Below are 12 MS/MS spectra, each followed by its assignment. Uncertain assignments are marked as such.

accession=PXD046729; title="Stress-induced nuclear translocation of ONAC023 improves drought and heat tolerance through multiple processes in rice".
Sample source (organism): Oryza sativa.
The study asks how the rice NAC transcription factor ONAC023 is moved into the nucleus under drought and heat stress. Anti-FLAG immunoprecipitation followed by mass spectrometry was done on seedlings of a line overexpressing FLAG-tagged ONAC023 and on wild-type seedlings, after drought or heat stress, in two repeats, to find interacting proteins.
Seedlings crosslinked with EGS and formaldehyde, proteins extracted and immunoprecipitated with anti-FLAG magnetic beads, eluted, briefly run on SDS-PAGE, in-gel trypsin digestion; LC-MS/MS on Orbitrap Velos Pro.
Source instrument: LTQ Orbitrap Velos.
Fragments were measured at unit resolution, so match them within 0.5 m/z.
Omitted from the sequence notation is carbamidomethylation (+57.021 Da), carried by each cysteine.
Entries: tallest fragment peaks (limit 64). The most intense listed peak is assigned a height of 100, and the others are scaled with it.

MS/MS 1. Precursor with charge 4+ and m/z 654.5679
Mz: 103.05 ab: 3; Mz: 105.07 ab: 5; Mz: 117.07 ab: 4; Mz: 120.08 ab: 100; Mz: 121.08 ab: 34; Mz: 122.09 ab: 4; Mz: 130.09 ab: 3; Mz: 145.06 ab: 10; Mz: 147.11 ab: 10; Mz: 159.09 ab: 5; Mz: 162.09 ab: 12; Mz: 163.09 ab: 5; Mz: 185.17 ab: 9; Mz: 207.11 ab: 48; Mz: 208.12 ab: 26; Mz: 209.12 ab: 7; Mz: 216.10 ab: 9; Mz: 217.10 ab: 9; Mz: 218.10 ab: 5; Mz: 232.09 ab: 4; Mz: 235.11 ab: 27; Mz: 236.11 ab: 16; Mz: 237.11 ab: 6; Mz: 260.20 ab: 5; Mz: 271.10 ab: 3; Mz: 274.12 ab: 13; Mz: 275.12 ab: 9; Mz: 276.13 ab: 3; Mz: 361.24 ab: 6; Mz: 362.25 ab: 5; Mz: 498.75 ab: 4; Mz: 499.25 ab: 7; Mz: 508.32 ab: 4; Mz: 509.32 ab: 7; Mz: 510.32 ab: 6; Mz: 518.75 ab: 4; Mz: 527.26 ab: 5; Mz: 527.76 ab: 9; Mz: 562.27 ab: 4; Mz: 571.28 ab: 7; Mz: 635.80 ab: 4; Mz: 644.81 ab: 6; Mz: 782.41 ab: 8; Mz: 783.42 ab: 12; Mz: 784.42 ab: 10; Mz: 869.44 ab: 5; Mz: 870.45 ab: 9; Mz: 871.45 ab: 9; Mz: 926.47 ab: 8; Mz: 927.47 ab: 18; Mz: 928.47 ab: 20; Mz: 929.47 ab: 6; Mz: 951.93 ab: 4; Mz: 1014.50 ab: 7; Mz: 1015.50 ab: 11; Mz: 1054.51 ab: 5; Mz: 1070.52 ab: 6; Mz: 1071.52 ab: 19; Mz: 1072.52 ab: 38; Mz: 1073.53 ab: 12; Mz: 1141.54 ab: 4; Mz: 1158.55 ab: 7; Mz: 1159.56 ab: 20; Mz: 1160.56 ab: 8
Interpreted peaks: nothing assigned
Best match: no confident match

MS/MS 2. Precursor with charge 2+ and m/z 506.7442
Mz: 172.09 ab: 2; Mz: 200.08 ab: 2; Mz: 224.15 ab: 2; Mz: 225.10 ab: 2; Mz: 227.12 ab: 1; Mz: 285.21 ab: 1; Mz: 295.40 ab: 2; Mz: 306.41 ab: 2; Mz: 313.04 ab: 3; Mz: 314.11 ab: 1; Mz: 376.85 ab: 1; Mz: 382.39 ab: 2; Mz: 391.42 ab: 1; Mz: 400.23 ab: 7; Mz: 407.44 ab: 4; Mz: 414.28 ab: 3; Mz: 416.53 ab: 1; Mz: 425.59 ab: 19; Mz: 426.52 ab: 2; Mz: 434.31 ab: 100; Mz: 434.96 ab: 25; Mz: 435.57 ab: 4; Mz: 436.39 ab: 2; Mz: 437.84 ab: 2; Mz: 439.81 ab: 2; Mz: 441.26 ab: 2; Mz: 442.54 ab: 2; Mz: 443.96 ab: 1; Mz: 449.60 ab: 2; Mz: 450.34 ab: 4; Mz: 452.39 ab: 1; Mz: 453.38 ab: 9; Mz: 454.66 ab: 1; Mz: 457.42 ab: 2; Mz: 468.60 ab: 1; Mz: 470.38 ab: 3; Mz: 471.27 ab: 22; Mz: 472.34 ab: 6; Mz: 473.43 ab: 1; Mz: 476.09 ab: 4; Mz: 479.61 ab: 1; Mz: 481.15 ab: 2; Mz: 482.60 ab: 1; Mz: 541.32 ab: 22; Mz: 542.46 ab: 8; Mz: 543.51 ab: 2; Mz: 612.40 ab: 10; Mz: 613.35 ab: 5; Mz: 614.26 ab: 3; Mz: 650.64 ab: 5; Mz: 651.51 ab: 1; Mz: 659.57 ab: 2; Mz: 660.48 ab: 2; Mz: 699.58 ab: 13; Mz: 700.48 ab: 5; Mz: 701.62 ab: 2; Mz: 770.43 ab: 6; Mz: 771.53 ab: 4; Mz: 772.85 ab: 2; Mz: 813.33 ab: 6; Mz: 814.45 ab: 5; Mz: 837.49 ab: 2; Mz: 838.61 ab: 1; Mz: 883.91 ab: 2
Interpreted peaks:
y3: 470.38
y4: 541.32
y5: 612.40
y6: 699.58
b3: 400.23
b4: 471.27
b4-H2O: 453.38
b4 M+1: 472.34
y5 M+1: 613.35
y6 M+1: 700.48
Best match: RRSAAT(+79.97)NR with an M+1 precursor, probability 80%; or RRS(+79.97)AATNR with an M+1 precursor, probability 5%
The peaks do not settle the modification site.

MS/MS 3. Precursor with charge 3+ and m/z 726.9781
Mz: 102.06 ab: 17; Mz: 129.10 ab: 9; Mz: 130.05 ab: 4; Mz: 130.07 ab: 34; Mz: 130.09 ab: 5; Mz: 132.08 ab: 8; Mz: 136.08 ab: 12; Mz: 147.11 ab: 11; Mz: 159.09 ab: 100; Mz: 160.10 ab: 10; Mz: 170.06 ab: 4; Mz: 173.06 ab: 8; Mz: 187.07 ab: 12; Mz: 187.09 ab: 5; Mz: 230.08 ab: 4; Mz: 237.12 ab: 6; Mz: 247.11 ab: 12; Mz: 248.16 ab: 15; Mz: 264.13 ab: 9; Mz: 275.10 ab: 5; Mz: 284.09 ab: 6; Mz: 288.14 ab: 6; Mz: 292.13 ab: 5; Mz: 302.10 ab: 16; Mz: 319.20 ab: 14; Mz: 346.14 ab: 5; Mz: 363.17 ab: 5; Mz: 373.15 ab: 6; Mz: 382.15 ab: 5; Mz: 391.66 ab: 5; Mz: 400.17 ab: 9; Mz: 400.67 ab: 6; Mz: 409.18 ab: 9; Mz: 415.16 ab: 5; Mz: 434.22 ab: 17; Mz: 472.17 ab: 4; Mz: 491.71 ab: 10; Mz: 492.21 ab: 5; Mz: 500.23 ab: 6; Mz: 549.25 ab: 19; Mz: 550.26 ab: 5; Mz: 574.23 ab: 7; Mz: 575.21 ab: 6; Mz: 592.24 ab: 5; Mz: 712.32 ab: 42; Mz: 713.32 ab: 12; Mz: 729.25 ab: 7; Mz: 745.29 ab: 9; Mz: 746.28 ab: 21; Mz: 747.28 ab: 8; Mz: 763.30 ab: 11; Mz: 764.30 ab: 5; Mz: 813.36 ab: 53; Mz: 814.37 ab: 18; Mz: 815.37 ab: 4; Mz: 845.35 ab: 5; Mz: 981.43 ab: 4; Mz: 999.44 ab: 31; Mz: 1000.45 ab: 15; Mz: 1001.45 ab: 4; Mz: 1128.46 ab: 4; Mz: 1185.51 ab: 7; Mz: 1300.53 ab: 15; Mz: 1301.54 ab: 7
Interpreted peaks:
y1: 147.11
y2: 248.16
y9: 999.44
y9^2: 500.23
y13^2: 763.30
b11^2: 745.29
y1-H2O: 129.10
y1-NH3: 130.07
y2-H2O: 230.08
y9-H2O: 981.43
b5-H3PO4^2: 400.17
b7-H3PO4^2: 492.21
y9 M+1: 1000.45
Best match: (+42.01)-KRS(+79.97)CY(+79.97)ALVGDHNLTNTK, probability 85%; or (+42.01)-KRSCY(+79.97)ALVGDHNLT(+79.97)NTK, probability 10%
The peaks do not settle the modification site.
Modified residues: acetylation on the N-terminus, phosphorylation on S3 and phosphorylation on Y5

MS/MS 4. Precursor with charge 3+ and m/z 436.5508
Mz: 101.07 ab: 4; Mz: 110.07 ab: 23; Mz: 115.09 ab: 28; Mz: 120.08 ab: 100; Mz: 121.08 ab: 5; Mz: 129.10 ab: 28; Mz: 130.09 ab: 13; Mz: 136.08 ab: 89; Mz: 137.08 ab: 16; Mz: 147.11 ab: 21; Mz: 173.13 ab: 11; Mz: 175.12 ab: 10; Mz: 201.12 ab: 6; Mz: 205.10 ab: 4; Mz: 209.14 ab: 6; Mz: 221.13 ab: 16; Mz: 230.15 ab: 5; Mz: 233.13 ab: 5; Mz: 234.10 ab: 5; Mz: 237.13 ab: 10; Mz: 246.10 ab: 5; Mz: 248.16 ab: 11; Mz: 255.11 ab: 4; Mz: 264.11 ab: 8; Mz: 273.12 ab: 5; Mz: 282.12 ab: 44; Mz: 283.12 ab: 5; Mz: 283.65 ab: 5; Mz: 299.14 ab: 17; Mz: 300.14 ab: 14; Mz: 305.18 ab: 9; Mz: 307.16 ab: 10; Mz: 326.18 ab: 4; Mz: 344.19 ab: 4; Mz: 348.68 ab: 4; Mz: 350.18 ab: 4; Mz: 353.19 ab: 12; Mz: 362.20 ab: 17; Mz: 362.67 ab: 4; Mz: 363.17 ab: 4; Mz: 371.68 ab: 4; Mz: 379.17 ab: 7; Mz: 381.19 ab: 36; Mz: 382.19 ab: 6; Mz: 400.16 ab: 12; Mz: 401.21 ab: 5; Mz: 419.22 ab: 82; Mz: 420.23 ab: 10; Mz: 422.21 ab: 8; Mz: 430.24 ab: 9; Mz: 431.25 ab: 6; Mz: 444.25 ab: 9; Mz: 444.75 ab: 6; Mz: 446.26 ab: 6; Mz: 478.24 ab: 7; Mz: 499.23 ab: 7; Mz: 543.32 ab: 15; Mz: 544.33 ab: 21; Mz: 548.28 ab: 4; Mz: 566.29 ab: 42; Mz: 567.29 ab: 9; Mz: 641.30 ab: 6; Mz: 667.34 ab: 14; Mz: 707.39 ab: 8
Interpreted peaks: nothing assigned
Best match: not identified

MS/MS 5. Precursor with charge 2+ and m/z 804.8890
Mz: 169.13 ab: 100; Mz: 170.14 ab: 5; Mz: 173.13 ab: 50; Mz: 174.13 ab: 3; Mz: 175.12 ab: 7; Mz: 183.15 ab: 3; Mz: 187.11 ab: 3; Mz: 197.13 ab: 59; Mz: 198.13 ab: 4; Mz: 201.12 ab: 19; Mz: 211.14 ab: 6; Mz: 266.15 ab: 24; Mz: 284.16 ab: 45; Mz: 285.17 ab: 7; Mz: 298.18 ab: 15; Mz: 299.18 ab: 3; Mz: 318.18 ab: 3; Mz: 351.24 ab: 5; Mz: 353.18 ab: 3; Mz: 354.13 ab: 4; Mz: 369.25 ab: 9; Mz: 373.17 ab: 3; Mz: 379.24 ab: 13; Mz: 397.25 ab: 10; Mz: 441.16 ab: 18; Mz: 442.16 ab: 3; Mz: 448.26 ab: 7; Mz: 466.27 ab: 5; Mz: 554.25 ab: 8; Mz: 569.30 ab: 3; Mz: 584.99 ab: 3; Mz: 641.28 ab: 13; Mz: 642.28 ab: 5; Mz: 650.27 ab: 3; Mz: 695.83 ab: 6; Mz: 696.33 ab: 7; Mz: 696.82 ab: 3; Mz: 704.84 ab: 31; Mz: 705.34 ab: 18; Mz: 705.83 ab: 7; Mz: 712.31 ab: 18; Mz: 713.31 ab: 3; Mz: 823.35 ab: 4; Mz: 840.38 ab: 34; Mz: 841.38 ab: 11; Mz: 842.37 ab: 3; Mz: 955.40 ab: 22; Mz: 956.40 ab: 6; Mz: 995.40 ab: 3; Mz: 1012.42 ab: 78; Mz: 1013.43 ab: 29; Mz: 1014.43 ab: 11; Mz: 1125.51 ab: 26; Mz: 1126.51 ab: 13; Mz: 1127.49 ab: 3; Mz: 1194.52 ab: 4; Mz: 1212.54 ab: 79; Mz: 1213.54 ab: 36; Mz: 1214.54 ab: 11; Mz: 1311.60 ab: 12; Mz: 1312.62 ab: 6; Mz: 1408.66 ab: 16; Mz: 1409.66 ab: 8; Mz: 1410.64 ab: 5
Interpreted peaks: nothing assigned
Best match: no peptide assigned

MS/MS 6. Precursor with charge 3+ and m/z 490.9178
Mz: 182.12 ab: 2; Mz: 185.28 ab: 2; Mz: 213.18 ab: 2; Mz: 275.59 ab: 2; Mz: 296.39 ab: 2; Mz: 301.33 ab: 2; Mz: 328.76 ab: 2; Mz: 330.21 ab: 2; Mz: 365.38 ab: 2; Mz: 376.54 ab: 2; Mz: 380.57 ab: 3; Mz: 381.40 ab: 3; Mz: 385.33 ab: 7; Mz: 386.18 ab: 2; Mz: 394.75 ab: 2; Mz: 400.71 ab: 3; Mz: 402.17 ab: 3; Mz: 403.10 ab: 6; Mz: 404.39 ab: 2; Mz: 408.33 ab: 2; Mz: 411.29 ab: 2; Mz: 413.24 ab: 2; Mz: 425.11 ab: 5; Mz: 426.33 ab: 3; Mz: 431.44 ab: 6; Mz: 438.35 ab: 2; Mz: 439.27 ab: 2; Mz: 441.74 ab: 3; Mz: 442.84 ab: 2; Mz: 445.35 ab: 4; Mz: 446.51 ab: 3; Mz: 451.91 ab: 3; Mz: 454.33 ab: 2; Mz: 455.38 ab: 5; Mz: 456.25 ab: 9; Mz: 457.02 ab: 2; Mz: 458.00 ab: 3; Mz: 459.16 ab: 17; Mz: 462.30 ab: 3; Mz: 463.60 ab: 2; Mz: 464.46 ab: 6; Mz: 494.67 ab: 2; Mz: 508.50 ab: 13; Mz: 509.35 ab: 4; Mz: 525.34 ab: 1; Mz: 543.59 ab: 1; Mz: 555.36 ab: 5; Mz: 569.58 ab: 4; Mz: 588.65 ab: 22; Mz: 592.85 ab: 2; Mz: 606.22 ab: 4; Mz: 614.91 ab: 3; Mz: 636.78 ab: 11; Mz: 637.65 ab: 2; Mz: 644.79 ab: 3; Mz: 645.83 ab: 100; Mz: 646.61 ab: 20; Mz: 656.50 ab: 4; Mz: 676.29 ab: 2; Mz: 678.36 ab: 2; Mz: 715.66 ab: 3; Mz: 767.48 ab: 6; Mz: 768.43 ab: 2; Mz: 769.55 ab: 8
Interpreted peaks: nothing assigned
Best match: not identified

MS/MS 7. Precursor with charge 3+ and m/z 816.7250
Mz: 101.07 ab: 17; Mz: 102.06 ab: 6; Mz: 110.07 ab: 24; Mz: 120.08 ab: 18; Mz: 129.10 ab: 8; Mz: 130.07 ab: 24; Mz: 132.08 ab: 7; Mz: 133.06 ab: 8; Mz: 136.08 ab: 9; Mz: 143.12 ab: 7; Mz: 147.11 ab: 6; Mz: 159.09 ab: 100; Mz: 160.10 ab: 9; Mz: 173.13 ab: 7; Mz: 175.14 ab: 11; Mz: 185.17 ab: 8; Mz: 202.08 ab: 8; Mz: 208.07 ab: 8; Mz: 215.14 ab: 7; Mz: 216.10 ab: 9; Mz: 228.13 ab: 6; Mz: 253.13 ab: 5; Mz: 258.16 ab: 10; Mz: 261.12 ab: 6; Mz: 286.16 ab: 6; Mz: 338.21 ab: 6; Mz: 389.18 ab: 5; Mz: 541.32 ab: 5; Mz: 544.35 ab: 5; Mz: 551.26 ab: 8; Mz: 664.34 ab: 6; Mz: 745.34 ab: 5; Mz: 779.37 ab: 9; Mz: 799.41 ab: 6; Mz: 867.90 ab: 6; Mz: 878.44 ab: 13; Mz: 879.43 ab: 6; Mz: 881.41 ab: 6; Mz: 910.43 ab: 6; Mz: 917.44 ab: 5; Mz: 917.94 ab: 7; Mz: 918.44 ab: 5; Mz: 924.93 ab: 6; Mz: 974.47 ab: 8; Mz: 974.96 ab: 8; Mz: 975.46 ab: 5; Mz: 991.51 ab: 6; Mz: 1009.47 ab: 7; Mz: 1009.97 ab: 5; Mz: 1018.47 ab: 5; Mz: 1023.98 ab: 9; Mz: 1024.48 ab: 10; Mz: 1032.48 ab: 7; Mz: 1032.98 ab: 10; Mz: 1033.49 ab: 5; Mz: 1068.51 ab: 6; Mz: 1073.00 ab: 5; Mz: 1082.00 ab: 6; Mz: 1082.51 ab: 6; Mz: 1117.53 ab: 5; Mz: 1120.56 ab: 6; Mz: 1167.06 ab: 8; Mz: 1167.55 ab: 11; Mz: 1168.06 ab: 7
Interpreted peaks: nothing assigned
Best match: no confident match

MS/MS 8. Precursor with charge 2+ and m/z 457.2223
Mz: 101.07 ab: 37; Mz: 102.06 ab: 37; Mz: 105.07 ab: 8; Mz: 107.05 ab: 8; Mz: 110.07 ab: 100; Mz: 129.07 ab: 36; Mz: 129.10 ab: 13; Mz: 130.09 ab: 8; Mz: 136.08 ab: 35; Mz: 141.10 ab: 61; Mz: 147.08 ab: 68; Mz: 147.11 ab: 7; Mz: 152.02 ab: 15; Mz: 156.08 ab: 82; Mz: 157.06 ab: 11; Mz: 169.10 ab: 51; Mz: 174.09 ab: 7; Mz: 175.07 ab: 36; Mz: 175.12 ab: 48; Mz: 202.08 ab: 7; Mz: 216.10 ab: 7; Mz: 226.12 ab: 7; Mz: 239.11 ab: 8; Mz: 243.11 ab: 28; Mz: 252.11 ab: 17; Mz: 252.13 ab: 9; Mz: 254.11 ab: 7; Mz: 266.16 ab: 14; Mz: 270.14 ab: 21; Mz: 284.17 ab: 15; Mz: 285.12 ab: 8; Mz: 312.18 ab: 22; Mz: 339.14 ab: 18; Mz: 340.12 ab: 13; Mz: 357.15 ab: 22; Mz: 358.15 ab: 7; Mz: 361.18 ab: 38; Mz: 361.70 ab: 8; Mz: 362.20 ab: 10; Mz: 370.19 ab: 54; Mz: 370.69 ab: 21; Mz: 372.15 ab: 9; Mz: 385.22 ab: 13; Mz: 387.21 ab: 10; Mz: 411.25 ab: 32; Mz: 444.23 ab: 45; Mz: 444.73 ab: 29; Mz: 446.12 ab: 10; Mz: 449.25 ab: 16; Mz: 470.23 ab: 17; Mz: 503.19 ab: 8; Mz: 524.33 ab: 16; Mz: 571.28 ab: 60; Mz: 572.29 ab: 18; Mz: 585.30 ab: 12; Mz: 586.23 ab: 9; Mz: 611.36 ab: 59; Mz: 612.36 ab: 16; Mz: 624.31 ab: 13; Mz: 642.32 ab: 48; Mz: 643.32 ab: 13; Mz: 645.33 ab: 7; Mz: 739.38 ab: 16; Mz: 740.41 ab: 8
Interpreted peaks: nothing assigned
Best match: unidentified

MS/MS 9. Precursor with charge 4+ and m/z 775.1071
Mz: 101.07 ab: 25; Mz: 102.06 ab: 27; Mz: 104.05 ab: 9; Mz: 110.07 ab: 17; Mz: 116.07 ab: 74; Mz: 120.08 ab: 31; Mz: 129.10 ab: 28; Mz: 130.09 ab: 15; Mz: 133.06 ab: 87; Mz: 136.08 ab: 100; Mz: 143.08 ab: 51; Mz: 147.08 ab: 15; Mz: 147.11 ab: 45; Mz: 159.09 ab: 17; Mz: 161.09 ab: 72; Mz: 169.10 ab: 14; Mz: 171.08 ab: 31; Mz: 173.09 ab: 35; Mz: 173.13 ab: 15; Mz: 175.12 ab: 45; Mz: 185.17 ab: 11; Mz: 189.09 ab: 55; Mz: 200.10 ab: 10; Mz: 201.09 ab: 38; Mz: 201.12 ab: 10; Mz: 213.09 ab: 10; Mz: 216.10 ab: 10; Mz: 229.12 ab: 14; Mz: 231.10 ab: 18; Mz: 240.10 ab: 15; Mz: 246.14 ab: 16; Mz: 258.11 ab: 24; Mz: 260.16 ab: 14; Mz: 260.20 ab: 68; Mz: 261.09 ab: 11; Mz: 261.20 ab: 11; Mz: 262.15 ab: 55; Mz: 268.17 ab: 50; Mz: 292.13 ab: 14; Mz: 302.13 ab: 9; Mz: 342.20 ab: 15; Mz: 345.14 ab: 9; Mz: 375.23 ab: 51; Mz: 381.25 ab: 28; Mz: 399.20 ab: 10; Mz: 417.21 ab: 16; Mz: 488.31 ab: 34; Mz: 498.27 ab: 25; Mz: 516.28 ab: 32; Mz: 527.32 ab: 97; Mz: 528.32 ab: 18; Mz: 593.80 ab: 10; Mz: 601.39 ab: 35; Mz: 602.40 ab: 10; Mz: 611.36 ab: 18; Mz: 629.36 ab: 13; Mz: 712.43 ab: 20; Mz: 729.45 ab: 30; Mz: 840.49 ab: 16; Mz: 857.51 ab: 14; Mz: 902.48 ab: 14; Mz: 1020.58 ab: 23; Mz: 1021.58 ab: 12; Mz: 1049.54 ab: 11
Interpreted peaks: nothing assigned
Best match: not identified

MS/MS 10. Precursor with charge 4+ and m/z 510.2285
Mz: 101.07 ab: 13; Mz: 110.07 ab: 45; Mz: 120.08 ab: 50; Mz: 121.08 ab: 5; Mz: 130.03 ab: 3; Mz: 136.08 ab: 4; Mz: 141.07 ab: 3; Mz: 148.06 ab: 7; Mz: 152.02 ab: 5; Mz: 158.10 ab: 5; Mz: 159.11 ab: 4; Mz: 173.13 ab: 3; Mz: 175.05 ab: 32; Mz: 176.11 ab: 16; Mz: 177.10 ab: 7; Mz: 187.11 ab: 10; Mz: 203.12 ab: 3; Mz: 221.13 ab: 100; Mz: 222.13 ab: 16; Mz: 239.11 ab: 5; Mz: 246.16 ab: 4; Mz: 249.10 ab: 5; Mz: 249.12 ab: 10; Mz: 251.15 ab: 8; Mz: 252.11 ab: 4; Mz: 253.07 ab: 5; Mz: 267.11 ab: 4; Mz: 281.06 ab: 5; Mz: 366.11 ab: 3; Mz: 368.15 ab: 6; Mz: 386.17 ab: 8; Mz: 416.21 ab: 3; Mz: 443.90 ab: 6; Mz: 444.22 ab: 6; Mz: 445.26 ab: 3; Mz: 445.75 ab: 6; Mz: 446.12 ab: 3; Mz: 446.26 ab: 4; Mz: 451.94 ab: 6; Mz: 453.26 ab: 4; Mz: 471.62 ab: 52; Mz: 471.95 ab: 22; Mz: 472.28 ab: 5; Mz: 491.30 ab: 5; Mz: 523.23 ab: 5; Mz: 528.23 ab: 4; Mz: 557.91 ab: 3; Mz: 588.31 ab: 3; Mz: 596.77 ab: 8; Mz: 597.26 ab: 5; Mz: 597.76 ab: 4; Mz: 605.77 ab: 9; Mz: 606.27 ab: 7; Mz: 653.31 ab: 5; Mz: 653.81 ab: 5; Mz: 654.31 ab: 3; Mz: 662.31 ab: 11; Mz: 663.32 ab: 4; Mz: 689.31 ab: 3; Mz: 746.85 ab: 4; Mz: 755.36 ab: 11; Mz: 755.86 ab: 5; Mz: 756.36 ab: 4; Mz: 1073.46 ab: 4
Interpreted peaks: nothing assigned
Best match: unidentified

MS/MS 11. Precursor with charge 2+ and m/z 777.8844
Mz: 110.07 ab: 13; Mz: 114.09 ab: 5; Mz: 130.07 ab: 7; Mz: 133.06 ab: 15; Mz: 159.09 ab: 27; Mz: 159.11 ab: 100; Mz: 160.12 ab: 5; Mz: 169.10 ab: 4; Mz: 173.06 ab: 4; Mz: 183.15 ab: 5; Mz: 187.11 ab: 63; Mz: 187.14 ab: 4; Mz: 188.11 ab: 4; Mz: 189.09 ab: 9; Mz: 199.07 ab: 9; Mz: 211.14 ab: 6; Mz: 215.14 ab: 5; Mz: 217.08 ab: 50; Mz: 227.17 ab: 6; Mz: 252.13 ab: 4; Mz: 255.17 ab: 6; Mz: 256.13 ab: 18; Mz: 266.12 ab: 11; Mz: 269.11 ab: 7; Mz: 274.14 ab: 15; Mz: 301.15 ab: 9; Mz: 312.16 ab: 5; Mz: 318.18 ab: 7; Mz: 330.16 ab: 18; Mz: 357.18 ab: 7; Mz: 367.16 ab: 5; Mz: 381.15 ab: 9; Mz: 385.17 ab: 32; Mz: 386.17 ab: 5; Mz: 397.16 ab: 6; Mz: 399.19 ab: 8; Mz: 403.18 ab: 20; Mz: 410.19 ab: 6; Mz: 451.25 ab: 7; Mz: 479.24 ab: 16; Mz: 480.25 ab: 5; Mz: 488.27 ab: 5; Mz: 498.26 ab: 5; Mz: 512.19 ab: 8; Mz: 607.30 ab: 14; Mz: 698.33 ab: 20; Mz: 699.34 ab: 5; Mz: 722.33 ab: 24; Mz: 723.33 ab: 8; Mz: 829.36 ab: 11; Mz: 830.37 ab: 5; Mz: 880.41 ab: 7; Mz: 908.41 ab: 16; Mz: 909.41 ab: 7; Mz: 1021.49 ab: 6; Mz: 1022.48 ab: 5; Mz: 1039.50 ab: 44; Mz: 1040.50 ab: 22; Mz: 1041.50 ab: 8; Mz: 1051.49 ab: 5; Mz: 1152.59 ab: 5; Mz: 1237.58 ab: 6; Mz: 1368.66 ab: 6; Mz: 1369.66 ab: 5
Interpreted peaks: nothing assigned
Best match: not identified

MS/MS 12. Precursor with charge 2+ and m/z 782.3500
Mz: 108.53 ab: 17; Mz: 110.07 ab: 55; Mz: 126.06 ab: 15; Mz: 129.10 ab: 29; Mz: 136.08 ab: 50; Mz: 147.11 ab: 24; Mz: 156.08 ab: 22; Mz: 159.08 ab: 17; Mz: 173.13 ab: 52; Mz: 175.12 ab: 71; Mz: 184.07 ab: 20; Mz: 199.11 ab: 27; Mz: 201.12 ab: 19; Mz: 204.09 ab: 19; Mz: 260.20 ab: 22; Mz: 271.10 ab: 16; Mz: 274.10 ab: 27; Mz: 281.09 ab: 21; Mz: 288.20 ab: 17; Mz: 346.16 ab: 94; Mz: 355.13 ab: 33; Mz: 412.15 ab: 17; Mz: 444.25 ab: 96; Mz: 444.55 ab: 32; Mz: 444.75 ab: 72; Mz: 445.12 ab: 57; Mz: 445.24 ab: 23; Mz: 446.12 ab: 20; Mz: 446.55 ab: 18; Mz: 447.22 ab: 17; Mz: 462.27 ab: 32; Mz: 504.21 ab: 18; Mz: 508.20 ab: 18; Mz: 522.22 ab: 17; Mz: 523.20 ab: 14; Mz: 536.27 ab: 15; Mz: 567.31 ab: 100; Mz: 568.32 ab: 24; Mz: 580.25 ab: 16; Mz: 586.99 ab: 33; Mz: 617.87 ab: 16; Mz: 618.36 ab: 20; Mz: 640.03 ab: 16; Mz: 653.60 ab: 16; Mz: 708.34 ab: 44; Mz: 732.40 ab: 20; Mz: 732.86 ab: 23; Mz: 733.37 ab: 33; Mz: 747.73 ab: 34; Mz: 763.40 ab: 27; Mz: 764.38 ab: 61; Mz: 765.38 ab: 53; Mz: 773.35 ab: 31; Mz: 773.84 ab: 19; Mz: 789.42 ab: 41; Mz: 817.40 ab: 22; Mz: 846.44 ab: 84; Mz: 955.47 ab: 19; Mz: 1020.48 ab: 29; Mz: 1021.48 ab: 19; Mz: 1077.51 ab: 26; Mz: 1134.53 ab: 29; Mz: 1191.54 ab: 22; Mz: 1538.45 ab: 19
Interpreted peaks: nothing assigned
Best match: none found